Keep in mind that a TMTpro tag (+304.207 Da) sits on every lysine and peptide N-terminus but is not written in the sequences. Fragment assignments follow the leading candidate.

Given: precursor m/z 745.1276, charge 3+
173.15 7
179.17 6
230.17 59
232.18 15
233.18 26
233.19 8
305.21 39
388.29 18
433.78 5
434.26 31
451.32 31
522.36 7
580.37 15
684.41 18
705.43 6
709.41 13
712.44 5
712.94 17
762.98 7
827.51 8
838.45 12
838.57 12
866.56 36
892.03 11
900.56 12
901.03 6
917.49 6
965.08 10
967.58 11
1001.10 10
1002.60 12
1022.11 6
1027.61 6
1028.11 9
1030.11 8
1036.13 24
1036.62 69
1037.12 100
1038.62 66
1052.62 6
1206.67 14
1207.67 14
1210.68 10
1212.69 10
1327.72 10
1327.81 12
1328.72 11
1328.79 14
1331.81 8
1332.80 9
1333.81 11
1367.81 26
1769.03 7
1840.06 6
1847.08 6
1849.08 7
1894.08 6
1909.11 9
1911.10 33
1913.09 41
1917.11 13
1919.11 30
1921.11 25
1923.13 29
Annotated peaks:
mz,ion
305.21,intact tag
866.56,b2
434.26,b1
451.32,y1
1367.81,y6
684.41,y6(2+)
580.37,y2
709.41,y3
838.45,y4
900.56,y7(2+)
838.57,a2
892.03,b7(2+)
827.51,b6(2+)
762.98,b5(2+)
917.49,int. PKEEE
433.78,b2(2+)
Likeliest peptide: EKPKEEEK (confident, 99%)
Theoretical neutral mass: 2232.3472 Da
Precursor mass error: +6.2 ppm
Share of listed intensity explained: 25%
Bond coverage: 6 of 7
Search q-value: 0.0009
Taxon: Mus musculus
Precursor neutral mass: 2232.361 Da

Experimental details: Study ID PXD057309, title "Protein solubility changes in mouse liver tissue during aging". The sample was obtained from Mus musculus. The sample: run type: fraction series; material: liver; fraction: 40. The digestion used trypsin. The fragmentation method was HCD, and the measurements were made on Orbitrap Exploris 480.